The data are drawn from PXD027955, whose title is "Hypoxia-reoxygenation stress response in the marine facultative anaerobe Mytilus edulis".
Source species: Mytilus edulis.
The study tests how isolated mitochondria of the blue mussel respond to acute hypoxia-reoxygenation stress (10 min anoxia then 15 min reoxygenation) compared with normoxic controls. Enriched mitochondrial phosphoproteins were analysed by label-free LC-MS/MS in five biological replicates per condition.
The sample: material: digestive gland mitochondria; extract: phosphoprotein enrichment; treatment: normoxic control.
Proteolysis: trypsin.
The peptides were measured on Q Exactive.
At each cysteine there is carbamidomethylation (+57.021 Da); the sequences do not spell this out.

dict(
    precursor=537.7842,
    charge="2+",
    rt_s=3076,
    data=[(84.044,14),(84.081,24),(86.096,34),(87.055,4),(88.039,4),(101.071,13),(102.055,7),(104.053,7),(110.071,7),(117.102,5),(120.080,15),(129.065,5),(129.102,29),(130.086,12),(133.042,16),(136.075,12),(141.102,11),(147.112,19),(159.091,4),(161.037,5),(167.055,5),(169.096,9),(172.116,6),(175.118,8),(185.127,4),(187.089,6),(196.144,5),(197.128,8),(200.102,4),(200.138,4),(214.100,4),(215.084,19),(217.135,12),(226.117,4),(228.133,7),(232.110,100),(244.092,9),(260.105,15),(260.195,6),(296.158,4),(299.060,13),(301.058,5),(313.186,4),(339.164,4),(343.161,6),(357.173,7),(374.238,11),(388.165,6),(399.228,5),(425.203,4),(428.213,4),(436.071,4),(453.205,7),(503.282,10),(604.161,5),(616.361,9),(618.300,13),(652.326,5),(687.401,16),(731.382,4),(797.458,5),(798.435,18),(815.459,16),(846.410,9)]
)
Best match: CVQALENIK
P(correct): 0.99
Modifications: only the fixed ones | Error: -0.1 ppm | Share of listed intensity explained: 64% | Backbone bonds with an ion: 7 of 8 | Precursor neutral mass: 1073.554 Da
Peak identities: 84.044 is imm E-H2O | 84.081 is imm K-NH3 | 86.096 is imm L/I | 87.055 is imm N | 101.071 is imm Q | 102.055 is imm E | 129.102 is y1-H2O | 130.086 is y1-NH3 | 133.042 is a1 | 147.112 is y1 | 185.127 is int(AL) | 200.102 is int(QA) | 200.138 is int(VQ-CO) | 228.133 is int(VQ) | 232.110 is a2 | 244.092 is int(EN) | 260.105 is b2 | 260.195 is y2 | 313.186 is int(QAL) | 339.164 is int(LEN-H2O) | 357.173 is int(LEN) | 374.238 is y3 | 388.165 is b3 | 399.228 is y7-H2O^2 | 428.213 is int(ALEN) | 503.282 is y4 | 616.361 is y5 | 687.401 is y6 | 798.435 is y7-NH3 | 815.459 is y7